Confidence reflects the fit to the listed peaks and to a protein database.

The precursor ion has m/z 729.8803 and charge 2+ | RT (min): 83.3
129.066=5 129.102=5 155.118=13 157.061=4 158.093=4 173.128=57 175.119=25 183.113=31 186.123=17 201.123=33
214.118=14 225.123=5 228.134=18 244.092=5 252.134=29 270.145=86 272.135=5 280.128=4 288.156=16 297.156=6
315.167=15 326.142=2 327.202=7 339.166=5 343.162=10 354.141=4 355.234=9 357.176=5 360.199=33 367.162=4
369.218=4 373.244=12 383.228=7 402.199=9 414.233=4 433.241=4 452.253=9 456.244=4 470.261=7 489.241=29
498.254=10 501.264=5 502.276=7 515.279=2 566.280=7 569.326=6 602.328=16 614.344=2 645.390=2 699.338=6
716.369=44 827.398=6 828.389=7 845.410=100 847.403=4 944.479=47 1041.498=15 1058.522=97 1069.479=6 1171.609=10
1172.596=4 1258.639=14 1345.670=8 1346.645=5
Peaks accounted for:
175.119 y1
360.199 y3
489.241 y4
602.328 y5
716.369 y6
845.410 y7
944.479 y8
1058.522 y9
1171.609 y10
1258.639 y11
1345.670 y12
201.123 b2
288.156 b3
515.279 b5
158.093 y1-NH3
272.135 y2-NH3
699.338 y6-NH3
827.398 y7-H2O
828.389 y7-NH3
1041.498 y9-NH3
183.113 b2-H2O
270.145 b3-H2O
383.228 b4-H2O
498.254 b5-NH3
173.128 a2
186.123 NV-CO internal
214.118 NV internal
228.134 IN internal
244.092 EN internal
297.156 SIN-H2O internal
315.167 SIN internal
327.202 INV internal
339.166 ENI-H2O internal
343.162 NVE internal
357.176 ENI internal
402.199 SSIN internal
414.233 SINV internal
456.244 INVE internal
Peptide: LSSINVENIEANR (secure)
PTMs: none
Precursor error: -0.9 ppm
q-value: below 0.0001
Measured neutral mass: 1457.746 Da

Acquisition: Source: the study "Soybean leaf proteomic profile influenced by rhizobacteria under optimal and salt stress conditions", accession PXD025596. Sample source (organism): Glycine max. Sample conditions: material: leaf; setting: growth chamber, vermiculite; time: 28 days after planting. Digest: trypsin. Measured on Q Exactive HF.